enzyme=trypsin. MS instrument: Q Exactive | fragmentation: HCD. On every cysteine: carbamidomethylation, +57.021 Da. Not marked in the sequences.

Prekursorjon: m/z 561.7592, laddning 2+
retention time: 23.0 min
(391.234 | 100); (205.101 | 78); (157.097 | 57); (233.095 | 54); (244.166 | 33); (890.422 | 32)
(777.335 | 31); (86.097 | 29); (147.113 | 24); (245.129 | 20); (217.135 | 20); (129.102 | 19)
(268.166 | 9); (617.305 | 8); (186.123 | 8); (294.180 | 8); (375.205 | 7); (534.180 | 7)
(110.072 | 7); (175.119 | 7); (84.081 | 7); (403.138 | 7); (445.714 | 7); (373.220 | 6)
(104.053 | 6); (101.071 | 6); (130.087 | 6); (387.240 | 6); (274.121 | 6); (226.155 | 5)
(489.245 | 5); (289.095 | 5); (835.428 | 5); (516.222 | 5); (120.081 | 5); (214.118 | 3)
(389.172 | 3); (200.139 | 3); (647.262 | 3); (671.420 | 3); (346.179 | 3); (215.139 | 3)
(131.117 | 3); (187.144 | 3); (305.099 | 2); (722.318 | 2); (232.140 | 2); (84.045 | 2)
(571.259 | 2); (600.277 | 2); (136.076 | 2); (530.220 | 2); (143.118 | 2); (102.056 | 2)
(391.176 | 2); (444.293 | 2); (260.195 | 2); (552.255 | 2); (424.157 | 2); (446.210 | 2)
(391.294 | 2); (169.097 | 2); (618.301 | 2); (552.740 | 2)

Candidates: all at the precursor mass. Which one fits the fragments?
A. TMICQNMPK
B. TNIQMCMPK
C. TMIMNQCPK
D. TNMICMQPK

A: TMICQNMPK.

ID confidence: 0.99
Interpreted peaks:
| m/z | ion |
|---|---|
| 147.113 | y1+ +K |
| 244.166 | y2+ +P |
| 375.205 | y3+ +M |
| 489.245 | y4+ +N |
| 245.129 | y4++ |
| 617.305 | y5+ +Q |
| 777.335 | y6+ +C |
| 389.172 | y6++ |
| 890.422 | y7+ +I |
| 445.714 | y7++ |
| 233.095 | b2+ +TM |
| 346.179 | b3+ +I |
| 129.102 | y1-H2O+ |
| 130.087 | y1-NH3+ |
| 226.155 | y2-H2O+ |
| 600.277 | y5-NH3+ |
| 205.101 | a2+ |
| 274.121 | internal IC |
| 289.095 | internal CQ |
| 403.138 | internal CQN |
| 516.222 | internal ICQN |
| 534.180 | internal CQNM |
| 84.045 | Q-NH3 immonium |
| 84.081 | K-NH3 immonium |
| 86.097 | L/I immonium |
| 101.071 | Q immonium |
| 104.053 | M immonium |